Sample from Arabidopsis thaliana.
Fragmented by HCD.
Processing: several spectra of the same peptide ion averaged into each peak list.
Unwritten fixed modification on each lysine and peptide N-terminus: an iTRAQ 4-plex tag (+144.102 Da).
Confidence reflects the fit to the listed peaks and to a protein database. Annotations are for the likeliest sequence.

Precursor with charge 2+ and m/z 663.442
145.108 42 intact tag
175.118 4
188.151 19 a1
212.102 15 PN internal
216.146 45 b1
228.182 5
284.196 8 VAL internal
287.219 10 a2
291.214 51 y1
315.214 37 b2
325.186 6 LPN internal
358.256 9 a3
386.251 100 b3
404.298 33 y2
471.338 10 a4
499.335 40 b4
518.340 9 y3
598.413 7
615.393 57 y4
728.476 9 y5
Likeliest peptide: AVALVLPNLK 99%
Formula: C57[13C]6H112N14[15N]2O14
Calculated mass: 1324.8686 Da
Matched intensity: 97%
Bonds covered: 9 of 9